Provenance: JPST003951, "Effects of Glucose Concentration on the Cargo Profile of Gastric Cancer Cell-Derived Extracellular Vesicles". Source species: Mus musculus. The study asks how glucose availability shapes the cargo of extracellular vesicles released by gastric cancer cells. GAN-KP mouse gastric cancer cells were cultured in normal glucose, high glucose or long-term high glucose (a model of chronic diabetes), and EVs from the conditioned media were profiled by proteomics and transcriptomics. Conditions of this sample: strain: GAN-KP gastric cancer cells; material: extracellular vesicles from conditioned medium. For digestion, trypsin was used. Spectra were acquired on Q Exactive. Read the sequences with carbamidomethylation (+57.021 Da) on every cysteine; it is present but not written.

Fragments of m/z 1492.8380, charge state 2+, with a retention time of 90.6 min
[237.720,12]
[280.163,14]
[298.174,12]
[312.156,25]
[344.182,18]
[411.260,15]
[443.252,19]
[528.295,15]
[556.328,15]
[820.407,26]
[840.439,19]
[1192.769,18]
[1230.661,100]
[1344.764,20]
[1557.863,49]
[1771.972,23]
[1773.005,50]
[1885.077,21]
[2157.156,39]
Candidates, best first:
#1 VTEILTTAGDVITLTIIPTVIYEHMIK, 90%
Chemical formula: C137H230N30O41S; Monoisotopic mass: 2983.6555 Da; Bonds covered: 8 of 26; Organism: Mus musculus; Order taken from the database: V1-I4, T6-V11, T13-L14, T15-I17, P18-I21, Y22-E23, H24-K27
Matched peaks:
[237.720,12] "n/a"
[280.163,14] "internal-PTV-H2O"
[298.174,12] "internal-PTV"
[312.156,25] "b(3)-H2O"
[344.182,18] "internal-TEI"
[411.260,15] "internal-IPTV"
[443.252,19] "b(4)"
[528.295,15] "y(4)"
[556.328,15] "b(5)"
[820.407,26] "y(6)"
[840.439,19] "n/a"
[1192.769,18] "n/a"
[1230.661,100] "y(10)"
[1344.764,20] "n/a"
[1557.863,49] "y(13)"
[1771.972,23] "y(15)"
[1773.005,50] "n/a"
[1885.077,21] "y(16)"
[2157.156,39] "n/a"